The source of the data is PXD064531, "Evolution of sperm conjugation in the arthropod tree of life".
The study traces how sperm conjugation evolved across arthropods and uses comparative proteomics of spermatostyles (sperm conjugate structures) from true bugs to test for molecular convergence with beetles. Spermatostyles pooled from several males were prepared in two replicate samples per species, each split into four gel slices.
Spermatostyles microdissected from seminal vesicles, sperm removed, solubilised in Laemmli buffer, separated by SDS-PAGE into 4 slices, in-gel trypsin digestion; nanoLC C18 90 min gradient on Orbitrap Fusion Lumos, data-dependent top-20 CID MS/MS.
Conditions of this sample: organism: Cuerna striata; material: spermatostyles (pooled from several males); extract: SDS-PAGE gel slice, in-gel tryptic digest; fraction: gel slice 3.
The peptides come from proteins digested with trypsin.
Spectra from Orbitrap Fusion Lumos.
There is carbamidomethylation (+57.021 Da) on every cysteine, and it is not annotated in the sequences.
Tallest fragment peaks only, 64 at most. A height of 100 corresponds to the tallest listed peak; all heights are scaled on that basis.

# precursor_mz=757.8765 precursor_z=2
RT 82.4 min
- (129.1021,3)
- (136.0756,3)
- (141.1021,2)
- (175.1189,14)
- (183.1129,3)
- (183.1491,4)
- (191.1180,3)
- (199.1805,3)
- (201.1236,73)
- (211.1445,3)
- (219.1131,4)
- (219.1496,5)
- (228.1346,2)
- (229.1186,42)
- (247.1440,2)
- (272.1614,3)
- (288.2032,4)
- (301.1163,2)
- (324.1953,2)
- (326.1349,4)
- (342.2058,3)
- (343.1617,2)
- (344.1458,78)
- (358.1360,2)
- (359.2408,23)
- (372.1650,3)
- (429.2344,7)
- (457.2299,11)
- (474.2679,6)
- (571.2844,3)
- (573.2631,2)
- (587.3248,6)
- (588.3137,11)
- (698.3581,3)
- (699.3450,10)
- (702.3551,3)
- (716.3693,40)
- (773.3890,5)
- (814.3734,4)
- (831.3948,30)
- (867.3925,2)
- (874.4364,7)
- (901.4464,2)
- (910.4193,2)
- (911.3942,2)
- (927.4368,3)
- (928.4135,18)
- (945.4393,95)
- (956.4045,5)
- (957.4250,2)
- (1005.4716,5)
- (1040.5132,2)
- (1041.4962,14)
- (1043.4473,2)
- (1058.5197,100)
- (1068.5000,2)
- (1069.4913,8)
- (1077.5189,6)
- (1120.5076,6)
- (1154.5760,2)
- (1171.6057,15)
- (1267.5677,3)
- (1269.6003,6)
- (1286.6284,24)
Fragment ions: 175.1189 [y1 +R] | 288.2032 [y2 +L] | 359.2408 [y3 +A] | 474.2679 [y4 +D] | 588.3137 [y5 +N] | 716.3693 [y6 +Q] | 831.3948 [y7 +D] | 945.4393 [y8 +N] | 1058.5197 [y9 +L] | 1171.6057 [y10 +I] | 1286.6284 [y11 +D] | 229.1186 [b2 +DI] | 344.1458 [b3 +D] | 457.2299 [b4 +I] | 927.4368 [b8] | 571.2844 [y5-NH3] | 698.3581 [y6-H2O] | 699.3450 [y6-NH3] | 814.3734 [y7-NH3] | 928.4135 [y8-NH3] | 1040.5132 [y9-H2O] | 1154.5760 [y10-NH3] | 1269.6003 [y11-NH3] | 326.1349 [b3-H2O] | 910.4193 [b8-NH3] | 201.1236 [a2] | 429.2344 [a4] | 228.1346 [int(LN)] | 301.1163 [int(NDA)] | 343.1617 [int(LND)] | 358.1360 [int(NDQ)]
Proposed sequence: DIDILNDQNDALR - 99%
Chemical formula: C62H103N19O25 | Mass error: +0.8 ppm | Intensity explained: 83% | Cleavages seen: 11 of 12 | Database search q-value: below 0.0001 | Source protein: Uncharacterized protein (g.37650, A0A1B6GP07) | Order not fixed by the main ion series: D1-I2
Probably mixed in: VFFDMTADGQAVGR [z=2] - 247.1440 [b2] | 587.3248 [y6] | 702.3551 [y7] | 773.3890 [y8] | 874.4364 [y9] | 1120.5076 [y11] | 1267.5677 [y12]